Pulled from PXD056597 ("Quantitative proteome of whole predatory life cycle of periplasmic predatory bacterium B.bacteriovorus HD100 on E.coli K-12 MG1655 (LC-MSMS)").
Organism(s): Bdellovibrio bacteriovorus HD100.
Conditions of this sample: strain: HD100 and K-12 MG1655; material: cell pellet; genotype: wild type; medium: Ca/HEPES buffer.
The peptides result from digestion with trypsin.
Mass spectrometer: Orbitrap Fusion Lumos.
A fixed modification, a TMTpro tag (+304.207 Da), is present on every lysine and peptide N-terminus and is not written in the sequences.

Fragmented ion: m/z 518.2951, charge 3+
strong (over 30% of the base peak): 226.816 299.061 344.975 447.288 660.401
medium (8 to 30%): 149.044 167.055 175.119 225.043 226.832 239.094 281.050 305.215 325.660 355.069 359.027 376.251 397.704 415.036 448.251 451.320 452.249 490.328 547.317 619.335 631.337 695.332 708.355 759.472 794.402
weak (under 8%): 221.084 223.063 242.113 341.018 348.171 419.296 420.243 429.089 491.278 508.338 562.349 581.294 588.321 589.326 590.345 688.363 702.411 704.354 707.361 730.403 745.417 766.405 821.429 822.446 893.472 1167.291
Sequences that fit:
1. M(ox)ENVVIVSSVR | very high, 99%
Theoretical neutral mass: 1551.8615 Da
Precursor error: +1.3 ppm
Intensity explained: 26%
Bond coverage: 8 of 10
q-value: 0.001
Organism: Bdellovibrio bacteriovorus
Measured neutral mass: 1551.863 Da
Assigned peaks:
mz,ion
175.119,y_1
448.251,y_4
547.317,y_5
660.401,y_6
759.472,y_7
452.249,b_1
581.294,b_2
695.332,b_3
794.402,b_4
893.472,b_5
631.337,b_3-CH4SO
730.403,b_4-CH4SO
766.405,a_4
305.215,tag ion